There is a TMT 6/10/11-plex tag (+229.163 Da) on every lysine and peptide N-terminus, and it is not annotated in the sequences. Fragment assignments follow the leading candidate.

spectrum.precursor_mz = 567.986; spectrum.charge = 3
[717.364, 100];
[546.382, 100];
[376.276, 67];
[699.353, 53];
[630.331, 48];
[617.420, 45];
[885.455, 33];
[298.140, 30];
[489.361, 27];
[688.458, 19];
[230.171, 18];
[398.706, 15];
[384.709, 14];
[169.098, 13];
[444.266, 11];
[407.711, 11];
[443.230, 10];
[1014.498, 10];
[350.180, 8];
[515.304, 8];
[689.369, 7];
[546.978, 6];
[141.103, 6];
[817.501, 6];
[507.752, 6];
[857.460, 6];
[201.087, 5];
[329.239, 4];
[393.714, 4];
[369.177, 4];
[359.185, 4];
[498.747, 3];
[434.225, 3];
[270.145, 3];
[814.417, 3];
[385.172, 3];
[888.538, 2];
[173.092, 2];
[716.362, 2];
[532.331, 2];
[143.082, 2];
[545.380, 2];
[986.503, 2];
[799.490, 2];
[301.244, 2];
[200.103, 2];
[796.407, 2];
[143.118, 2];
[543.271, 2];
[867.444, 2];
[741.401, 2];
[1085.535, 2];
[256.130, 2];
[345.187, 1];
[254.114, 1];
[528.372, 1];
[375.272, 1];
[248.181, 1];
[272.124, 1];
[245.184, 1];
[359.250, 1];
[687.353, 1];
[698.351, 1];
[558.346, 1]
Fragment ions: 141.103 -> internal PA-CO | 143.082 -> internal AA | 169.098 -> internal PA | 173.092 -> internal AE-CO | 200.103 -> internal AAG | 201.087 -> internal AE | 230.171 -> intact tag | 245.184 -> y2++ | 254.114 -> internal AEA-H2O | 256.130 -> internal SPA | 272.124 -> internal AEA | 298.140 -> internal PAE | 301.244 -> a1+ | 329.239 -> b1+ | 359.250 -> y1-NH3+ | 369.177 -> internal PAEA | 376.276 -> y1+ | 385.172 -> internal SPAE | 444.266 -> b2+ | 489.361 -> y2+ | 515.304 -> b3+ | 528.372 -> y3-H2O+ | 546.382 -> y3+ | 617.420 -> y4+ | 630.331 -> b4+ | 688.458 -> y5+ | 689.369 -> a5+ | 699.353 -> b5-H2O+ | 717.364 -> b5+ | 796.407 -> b6-H2O+ | 799.490 -> y6-H2O+ | 814.417 -> b6+ | 817.501 -> y6+ | 857.460 -> a7+ | 867.444 -> b7-H2O+ | 885.455 -> b7+ | 888.538 -> y7+ | 986.503 -> a8+ | 1014.498 -> b8+ | 1085.535 -> b9+
Ranked matches:
1) VDADSPAEAAGLK | 99%
Calculated monoisotopic mass: 1700.9351 Da
Share of listed intensity explained: 86%
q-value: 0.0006
Species: Drosophila melanogaster
Precursor neutral mass: 1700.936 Da

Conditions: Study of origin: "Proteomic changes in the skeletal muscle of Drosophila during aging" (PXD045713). Taxon: Drosophila melanogaster. The protein sample was treated with trypsin for digestion. Fragment spectra were generated by HCD and measured on Orbitrap Fusion.